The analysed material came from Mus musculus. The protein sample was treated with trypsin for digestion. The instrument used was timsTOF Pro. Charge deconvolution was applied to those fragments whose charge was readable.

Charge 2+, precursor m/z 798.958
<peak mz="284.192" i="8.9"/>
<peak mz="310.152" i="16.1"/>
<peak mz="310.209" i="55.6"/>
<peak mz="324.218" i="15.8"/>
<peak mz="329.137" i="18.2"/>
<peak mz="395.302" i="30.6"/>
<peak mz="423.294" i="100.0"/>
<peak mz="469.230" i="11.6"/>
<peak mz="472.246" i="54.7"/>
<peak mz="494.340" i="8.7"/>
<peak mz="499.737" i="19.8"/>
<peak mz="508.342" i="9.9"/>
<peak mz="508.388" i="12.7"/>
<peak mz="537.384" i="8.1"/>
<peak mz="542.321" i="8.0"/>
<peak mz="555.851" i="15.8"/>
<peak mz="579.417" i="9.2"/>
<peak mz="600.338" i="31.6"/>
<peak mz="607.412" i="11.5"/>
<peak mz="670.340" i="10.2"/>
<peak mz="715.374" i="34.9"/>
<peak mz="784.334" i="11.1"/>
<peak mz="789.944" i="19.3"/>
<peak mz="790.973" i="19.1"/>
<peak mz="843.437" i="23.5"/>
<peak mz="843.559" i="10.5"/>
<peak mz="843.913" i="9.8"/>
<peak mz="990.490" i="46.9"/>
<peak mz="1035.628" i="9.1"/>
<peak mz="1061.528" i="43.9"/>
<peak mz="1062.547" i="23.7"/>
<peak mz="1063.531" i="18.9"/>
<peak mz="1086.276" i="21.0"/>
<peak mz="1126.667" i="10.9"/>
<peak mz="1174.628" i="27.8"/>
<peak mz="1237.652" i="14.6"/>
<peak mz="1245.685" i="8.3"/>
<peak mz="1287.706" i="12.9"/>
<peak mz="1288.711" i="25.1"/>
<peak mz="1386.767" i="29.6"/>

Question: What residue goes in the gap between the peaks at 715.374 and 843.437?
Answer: Gap 128.063: glutamine (Q), residue mass 128.059.

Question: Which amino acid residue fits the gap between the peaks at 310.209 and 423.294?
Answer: The observed gap, 113.085, agrees with the residue mass of leucine or isoleucine (L/I), 113.084.

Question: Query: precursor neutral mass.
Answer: It is 1595.901 Da, since (m/z − 1.00728) × 2 gives that value.

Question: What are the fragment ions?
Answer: 423.294 [b4], 310.209 [b3], 472.246 [y4], 990.490 [y8], 1061.528 [y9], 715.374 [y6], 600.338 [y5], 395.302 [a4], 1386.767 [y12], 1174.628 [y10], 843.437 [y7], 789.944 [parent-H2O 2+], 1287.706 [y11], 607.412 [b6], 579.417 [a6]

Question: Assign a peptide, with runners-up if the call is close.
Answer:
1. PLVLLAFQDKPEAR (confidence 99%)